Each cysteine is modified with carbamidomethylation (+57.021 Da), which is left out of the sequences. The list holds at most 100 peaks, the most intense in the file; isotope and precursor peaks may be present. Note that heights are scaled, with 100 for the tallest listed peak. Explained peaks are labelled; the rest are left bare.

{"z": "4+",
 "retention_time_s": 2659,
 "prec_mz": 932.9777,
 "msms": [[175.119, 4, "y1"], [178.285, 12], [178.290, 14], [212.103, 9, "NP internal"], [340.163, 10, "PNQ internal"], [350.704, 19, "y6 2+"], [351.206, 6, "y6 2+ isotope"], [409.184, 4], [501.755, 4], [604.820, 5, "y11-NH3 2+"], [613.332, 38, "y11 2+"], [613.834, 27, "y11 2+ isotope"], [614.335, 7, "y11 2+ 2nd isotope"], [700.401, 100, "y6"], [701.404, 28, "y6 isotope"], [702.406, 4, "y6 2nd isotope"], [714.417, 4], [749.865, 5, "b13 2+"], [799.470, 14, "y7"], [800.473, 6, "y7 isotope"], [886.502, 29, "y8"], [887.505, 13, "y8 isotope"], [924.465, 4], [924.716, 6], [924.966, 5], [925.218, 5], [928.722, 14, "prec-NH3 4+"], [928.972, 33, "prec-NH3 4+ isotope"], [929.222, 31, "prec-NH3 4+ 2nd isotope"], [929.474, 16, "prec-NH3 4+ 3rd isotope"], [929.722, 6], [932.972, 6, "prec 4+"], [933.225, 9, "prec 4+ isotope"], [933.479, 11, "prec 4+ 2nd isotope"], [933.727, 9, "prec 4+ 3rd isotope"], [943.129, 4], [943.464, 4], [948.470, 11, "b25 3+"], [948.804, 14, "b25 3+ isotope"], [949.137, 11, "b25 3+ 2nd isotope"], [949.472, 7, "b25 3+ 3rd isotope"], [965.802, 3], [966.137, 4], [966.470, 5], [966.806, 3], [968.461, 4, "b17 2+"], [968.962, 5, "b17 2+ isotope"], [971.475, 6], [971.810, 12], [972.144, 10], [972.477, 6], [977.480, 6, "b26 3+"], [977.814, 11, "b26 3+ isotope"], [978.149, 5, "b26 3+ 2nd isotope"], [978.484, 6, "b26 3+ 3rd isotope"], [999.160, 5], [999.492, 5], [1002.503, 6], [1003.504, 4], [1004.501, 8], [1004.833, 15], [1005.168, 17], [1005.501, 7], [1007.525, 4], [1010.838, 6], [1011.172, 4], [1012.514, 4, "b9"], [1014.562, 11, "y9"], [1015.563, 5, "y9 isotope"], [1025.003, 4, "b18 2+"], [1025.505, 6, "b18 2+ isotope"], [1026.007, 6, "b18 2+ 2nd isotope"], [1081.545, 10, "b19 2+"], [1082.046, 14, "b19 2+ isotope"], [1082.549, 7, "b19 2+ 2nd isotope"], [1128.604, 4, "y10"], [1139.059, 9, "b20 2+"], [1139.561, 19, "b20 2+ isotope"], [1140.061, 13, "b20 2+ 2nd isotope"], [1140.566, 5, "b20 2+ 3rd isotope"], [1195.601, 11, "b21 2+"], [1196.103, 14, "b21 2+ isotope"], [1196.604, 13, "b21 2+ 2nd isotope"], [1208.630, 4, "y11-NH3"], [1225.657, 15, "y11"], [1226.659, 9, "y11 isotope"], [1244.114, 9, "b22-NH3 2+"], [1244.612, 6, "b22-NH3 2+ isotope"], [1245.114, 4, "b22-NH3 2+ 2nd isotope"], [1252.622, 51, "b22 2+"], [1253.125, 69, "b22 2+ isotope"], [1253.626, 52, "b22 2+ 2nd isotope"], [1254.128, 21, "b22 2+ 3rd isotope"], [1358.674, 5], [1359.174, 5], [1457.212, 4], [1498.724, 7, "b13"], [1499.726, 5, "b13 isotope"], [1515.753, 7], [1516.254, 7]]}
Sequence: GVSFEIE(me)HVEKDNPPQDLIDLNPNQSVPTLVDR
Assignment confidence: 0.40
Other possibilities: GVSFE(me)IEHVEKDNPPQDLIDLNPNQSVPTLVDR 0.40; GVSFEIEHVE(me)KDNPPQDLIDLNPNQSVPTLVDR 0.05
Source protein: Stringent starvation protein A (sspA, P0ACA5) | Residues: 33-65 | Neutral mass: 3727.882 Da

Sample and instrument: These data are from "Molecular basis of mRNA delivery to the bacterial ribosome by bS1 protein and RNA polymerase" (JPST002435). The sample analysed here came from Escherichia coli. Recorded for this sample: fraction: peptide SEC fraction 6. Protease: trypsin. Note that the data were acquired on Orbitrap Fusion Lumos with HCD fragmentation.